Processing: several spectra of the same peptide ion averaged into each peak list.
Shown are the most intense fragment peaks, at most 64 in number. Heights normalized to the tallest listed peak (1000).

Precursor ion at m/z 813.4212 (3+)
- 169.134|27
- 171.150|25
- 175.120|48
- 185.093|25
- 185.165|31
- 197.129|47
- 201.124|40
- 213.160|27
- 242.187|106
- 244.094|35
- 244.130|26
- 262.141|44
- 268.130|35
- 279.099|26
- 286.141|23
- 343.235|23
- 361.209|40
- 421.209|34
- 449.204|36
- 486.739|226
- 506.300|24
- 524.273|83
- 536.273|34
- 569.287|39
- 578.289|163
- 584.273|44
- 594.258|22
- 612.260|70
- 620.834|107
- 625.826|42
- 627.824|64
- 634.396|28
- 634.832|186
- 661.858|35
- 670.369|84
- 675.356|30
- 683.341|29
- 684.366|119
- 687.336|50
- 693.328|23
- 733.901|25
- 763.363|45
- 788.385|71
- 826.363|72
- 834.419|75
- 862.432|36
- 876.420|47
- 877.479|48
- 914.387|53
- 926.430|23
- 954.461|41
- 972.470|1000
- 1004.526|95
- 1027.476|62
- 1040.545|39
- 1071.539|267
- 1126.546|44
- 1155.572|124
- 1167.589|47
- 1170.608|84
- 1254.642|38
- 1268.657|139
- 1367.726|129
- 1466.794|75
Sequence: LKTYKDGAYDLVVPSTYYVDK [near certain]
Modified residues: none | Elemental formula: C114H172N24O35 | Calculated mass: 2437.2417 Da | Share of listed intensity explained: 76% | Bonds covered: 15 of 20 | Organism: Escherichia coli | Order not fixed by the main ion series: L1-K2, D6-A8, P14-S15, D20-K21
Fragment ions: y2 at 262.141, y3 at 361.209, y4 at 524.273, y5 at 687.336, y6 at 788.385, y8 at 972.470, y8^2 at 486.739, y9 at 1071.539, y9^2 at 536.273, y10 at 1170.608, b2 at 242.187, b3 at 343.235, b4 at 506.300, b5 at 634.396, b8 at 877.479, b9 at 1040.545, b10 at 1155.572, b10^2 at 578.289, b11 at 1268.657, b11^2 at 634.832, b12 at 1367.726, b12^2 at 684.366, b13 at 1466.794, b13^2 at 733.901, y2-H2O at 244.130, y8-H2O at 954.461, b10-H2O^2 at 569.287, b11-H2O^2 at 625.826, b12-H2O^2 at 675.356, internal VP-CO at 169.134, internal PS at 185.093, internal LV-CO at 185.165, internal VP at 197.129, internal LV at 213.160, internal DGA at 244.094, internal PST-H2O at 268.130, internal YD at 279.099, internal PST at 286.141, internal PSTY at 449.204, internal PSTYY at 612.260

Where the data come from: The sample was taken from Escherichia coli. Method used for fragmentation: HCD.